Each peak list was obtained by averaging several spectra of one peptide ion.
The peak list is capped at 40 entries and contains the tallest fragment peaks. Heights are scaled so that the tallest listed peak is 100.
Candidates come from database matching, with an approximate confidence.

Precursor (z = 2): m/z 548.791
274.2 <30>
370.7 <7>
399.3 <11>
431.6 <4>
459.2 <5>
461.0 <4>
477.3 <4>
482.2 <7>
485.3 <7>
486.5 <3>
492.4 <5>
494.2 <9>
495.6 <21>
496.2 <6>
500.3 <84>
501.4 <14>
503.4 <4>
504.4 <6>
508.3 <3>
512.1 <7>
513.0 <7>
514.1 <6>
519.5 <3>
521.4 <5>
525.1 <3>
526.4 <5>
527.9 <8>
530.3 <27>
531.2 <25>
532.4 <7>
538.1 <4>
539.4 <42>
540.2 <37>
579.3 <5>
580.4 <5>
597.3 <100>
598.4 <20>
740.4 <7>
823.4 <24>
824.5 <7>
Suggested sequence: RPVEDPEVR - probable
Modifications: none; Share of listed intensity explained: 55%; Bonds covered: 2 of 8; Protein match: Tetratricopeptide repeat protein 1 (tpr1, O42668); Organism: Schizosaccharomyces pombe; Stretches of unproven order: R1-D5, P6-E7, V8-R9
Peak identities: 274.2 is y2+, 500.3 is y4+, 597.3 is b5+, 823.4 is b7+, 579.3 is b5-H2O+, 539.4 is prec-H2O++, 501.4 is y4+ isotope, 598.4 is b5+ isotope, 824.5 is b7+ isotope

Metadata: Source species: Schizosaccharomyces pombe. Fragment ions were generated by CID. Expect fragment mass errors of up to 0.5 m/z.